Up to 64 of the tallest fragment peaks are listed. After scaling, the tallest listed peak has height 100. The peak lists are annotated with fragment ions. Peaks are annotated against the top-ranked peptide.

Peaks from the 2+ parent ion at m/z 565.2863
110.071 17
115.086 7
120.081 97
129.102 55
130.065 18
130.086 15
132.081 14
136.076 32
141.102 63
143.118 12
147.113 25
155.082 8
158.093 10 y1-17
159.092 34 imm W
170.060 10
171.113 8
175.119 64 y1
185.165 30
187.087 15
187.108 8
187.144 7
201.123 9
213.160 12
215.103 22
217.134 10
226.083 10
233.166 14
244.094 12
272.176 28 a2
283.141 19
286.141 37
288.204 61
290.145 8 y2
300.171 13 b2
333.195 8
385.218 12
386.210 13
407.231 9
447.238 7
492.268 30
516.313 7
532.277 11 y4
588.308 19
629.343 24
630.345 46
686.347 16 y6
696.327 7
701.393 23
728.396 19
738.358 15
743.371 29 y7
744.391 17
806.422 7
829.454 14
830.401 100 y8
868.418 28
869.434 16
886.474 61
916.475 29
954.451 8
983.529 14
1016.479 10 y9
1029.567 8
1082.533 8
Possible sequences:
1) LWSGPGLEDR - 99%
Modified residues: none; Chemical formula: C50H76N14O16; Calculated monoisotopic mass: 1128.5564 Da; Precursor error: +1.5 ppm; Backbone bonds with an ion: 7 of 9; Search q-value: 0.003; Source protein: Laminin subunit beta-3 (LAMB3, Q13751); Residues: 609-618; Organism: Homo sapiens; Neutral mass: 1128.558 Da; Residues the ladder does not order: P5-G6, L7-E8

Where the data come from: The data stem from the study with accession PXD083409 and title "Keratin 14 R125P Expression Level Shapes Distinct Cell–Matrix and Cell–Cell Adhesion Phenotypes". Biological source: Homo sapiens. Digest: trypsin. Acquisition instrument: Q Exactive HF.